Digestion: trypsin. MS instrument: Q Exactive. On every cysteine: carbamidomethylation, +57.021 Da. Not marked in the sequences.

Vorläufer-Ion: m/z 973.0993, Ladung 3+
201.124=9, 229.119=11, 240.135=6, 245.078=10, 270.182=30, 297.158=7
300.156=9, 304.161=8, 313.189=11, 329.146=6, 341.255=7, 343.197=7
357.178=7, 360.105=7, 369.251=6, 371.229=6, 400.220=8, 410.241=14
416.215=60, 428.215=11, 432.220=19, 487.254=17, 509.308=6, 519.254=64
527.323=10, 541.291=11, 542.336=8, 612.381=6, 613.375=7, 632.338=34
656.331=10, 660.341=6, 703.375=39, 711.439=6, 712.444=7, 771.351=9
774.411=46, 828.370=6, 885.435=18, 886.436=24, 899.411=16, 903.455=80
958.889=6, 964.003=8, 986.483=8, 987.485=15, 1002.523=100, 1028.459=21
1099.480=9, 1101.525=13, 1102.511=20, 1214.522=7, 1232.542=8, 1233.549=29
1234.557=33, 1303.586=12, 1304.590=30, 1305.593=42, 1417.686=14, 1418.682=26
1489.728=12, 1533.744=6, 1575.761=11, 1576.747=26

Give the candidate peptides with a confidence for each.
AVEGALDDGAEADEDEDNVVEAAISQER (confident)

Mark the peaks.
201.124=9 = IS internal, 229.119=11 = VE internal, 240.135=6 = ?, 245.078=10 = DE internal, 270.182=30 = ?, 297.158=7 = ?
300.156=9 = b3, 304.161=8 = y2, 313.189=11 = NVV internal, 329.146=6 = DNV internal, 341.255=7 = ?, 343.197=7 = AAIS internal
357.178=7 = b4, 360.105=7 = DED internal, 369.251=6 = ?, 371.229=6 = ?, 400.220=8 = a5, 410.241=14 = ?
416.215=60 = ?, 428.215=11 = b5, 432.220=19 = y3, 487.254=17 = ?, 509.308=6 = ?, 519.254=64 = y4
527.323=10 = ?, 541.291=11 = ?, 542.336=8 = ?, 612.381=6 = ?, 613.375=7 = ?, 632.338=34 = y5
656.331=10 = b7, 660.341=6 = ?, 703.375=39 = y6, 711.439=6 = ?, 712.444=7 = ?, 771.351=9 = b8
774.411=46 = y7, 828.370=6 = b9, 885.435=18 = ?, 886.436=24 = y8-17, 899.411=16 = b10, 903.455=80 = y8
958.889=6 = ?, 964.003=8 = ?, 986.483=8 = ?, 987.485=15 = ?, 1002.523=100 = y9, 1028.459=21 = b11
1099.480=9 = ?, 1101.525=13 = ?, 1102.511=20 = ?, 1214.522=7 = b13, 1232.542=8 = ?, 1233.549=29 = ?
1234.557=33 = ?, 1303.586=12 = ?, 1304.590=30 = ?, 1305.593=42 = ?, 1417.686=14 = ?, 1418.682=26 = ?
1489.728=12 = ?, 1533.744=6 = ?, 1575.761=11 = ?, 1576.747=26 = ?
Further peaks fit a co-eluting peptide: VGIVSALAMDTPETAAPGDK (2+, m/z 971.99): 270.18: b3; 369.25: b4; 416.22: y4; 487.25: y5; 527.32: b6; 711.44: b8; 885.44: y9; 986.48: y10; 1232.54: y12; 1303.59: y13